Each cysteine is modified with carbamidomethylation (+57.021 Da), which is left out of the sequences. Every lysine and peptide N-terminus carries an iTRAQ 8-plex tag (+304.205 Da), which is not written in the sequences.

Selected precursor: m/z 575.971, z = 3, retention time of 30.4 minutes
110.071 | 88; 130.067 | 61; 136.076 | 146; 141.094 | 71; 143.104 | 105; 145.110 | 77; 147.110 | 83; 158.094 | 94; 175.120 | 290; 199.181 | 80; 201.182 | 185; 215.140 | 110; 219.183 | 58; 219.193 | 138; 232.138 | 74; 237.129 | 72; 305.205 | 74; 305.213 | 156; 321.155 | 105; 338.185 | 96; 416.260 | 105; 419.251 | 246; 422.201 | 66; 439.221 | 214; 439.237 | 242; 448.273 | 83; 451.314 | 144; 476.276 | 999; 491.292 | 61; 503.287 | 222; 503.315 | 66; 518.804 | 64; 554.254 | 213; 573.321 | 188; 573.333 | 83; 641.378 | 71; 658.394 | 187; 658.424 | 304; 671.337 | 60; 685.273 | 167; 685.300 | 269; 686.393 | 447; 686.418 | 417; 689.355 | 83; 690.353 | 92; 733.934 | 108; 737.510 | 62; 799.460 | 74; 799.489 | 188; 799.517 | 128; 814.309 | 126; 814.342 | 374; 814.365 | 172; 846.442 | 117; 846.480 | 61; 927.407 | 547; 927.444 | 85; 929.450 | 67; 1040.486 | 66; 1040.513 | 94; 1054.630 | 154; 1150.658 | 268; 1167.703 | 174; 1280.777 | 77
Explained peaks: 175.120 y1 +R; 338.185 y2 +Y; 439.237 y3 +T; 554.254 y4 +D; 685.300 y5 +M; 814.342 y6 +E; 1040.513 y8 +IL; 419.251 b1 +N; 476.276 b2 +G; 573.333 b3 +P; 686.418 b4 +I; 799.489 b5 +I; 158.094 y1-17; 321.155 y2-17; 422.201 y3-17; 658.424 a4; 136.076 immonium Y; 305.213 intact tag
Best match: NGPIILEMDTYR
ID confidence: 80%
Other possibilities: NGPLILEMDTYR (confidence 20%)
Precursor neutral mass: 1724.891 Da

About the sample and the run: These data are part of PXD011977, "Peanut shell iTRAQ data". Source species: Arachis hypogaea. Sample conditions: run type: fraction series; material: shell; extract: high-pH reversed-phase peptide fraction; itraq channels: mixed treatment conditions. Enzyme: trypsin. The instrument in this experiment was TripleTOF 5600.